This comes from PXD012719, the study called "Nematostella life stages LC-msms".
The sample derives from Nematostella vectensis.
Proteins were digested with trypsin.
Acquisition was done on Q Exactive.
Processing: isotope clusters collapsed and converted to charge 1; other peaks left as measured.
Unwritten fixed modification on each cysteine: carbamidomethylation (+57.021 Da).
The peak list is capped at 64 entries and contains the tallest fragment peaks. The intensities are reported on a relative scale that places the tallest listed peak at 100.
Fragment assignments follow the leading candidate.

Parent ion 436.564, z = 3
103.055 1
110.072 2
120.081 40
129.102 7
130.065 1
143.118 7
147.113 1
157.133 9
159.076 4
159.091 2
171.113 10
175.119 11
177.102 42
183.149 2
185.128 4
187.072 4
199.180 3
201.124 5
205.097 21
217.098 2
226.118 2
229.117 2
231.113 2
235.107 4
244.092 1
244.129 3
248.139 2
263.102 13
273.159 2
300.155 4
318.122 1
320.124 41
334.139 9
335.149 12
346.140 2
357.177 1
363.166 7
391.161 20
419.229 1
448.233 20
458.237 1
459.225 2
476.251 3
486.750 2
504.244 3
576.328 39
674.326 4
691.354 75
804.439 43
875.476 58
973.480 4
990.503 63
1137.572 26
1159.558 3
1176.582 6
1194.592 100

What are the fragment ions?
- 120.081: imm. F
- 143.118: a2
- 157.133: AI-CO internal
- 159.076: DA-CO internal
- 171.113: b2
- 175.119: y1
- 177.102: GF-CO internal
- 185.128: AI internal
- 187.072: DA internal
- 201.124: ID-CO internal
- 205.097: GF internal
- 229.117: ID internal
- 235.107: FD-CO internal
- 244.129: DK internal
- 263.102: FD internal
- 300.155: DAI internal
- 318.122: y2-NH3
- 320.124: GFD internal
- 334.139: FDA internal
- 335.149: y2
- 391.161: GFDA internal
- 448.233: y3
- 476.251: a5
- 486.750: y8-H2O++
- 504.244: b5
- 576.328: y4
- 674.326: y5-NH3
- 691.354: y5
- 804.439: y6
- 875.476: y7
- 973.480: y8-NH3
- 990.503: y8
- 1137.572: y9
- 1176.582: y10-H2O
- 1194.592: y10

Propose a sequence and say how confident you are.
1. IGFDAIDKICR (prob. 99%)

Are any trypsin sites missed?
Yes: after K8 (1 in all).

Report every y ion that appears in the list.
y1, y2, y3, y4, y5, y6, y7, y8, y9 and y10.

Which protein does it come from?
Arginine kinase 1 (NEMVEDRAFT_v1g79604, A7RER2), residues 326 to 336.